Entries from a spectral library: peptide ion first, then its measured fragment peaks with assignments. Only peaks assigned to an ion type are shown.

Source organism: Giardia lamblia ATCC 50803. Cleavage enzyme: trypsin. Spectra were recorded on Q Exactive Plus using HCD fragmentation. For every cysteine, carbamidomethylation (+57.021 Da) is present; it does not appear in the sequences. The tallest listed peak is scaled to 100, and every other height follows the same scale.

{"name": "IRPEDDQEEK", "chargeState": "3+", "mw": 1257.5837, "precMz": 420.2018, "mz_array": [88.040,101.071,102.055,129.102,130.087,147.113,175.119,199.108,227.104,253.166,254.162,258.146,270.193,276.156,342.130,387.189,405.197,457.155,495.206,496.288,515.250,516.229,533.260,564.746,573.260,611.314,648.286,726.344], "intensity_array": [20,18,37,93,30,55,17,25,15,100,36,27,53,25,19,32,10,11,10,15,10,37,10,9,15,19,15,14], "label": ["immonium D","immonium Q","immonium E","y(1)-H2O","y(1)-NH3","y(1)","b(3)-H2O²⁺","internal PE-CO","internal PE","b(2)-NH3","internal RP","y(2)-H2O","b(2)","y(2)","internal PED","y(3)-H2O","y(3)","internal PEDD","y(8)²⁺","b(4)","y(4)-H2O","y(4)-NH3","y(4)","y(9)-NH3²⁺","y(9)²⁺","b(5)","y(5)","b(6)"]}
Conf.: 0.99

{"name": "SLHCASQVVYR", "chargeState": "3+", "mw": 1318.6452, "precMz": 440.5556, "mz_array": [101.071,110.072,136.076,173.128,175.119,201.124,321.156,338.183,437.251,536.322], "intensity_array": [27,44,100,31,55,20,11,30,47,25], "label": ["immonium Q","immonium H","immonium Y","a(2)","y(1)","b(2)","y(2)-NH3","b(3)","y(3)","y(4)"]}
Conf.: 0.99